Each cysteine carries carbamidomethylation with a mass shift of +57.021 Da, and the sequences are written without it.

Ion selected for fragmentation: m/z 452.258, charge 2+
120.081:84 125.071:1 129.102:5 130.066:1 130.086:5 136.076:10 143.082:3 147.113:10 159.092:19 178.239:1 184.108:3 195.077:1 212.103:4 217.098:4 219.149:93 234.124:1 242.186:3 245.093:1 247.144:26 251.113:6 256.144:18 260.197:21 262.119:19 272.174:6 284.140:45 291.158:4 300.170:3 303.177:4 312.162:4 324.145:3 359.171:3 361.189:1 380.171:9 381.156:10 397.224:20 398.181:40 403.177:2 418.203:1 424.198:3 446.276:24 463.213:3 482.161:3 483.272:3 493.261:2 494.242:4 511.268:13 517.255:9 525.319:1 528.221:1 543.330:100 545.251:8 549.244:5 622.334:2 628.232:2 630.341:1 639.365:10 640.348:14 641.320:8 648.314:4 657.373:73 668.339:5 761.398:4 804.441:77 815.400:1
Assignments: 120.081 (imm. F), 129.102 (y(1)-H2O), 130.086 (y(1)-NH3), 147.113 (y(1)), 159.092 (imm. W), 184.108 (internal NP-CO), 212.103 (internal NP), 219.149 (a(2)), 234.124 (internal FN-CO), 242.186 (y(2)-H2O), 247.144 (b(2)), 256.144 (internal PW-CO), 260.197 (y(2)), 262.119 (internal FN), 272.174 (internal WL-CO), 284.140 (internal PW), 300.170 (internal WL), 359.171 (internal FNP), 361.189 (b(3)), 397.224 (internal PWL), 398.181 (internal NPW), 446.276 (y(3)), 511.268 (internal NPWL), 525.319 (y(4)-H2O), 543.330 (y(4)), 545.251 (internal FNPW), 640.348 (y(5)-NH3), 657.373 (y(5)), 804.441 (y(6))
ID: VFNPWLK (confidence 0.99)
Monoisotopic mass: 902.5014 Da
Backbone bonds with an ion: 6 of 6
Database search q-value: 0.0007
Order taken from the database: none

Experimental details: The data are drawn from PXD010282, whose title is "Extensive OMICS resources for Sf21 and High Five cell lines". The study's record names Spodoptera frugiperda and Trichoplusia ni. Proteins were subjected to digestion with trypsin. Fragment peaks have been charge-reduced to 1+ wherever their charge could be determined.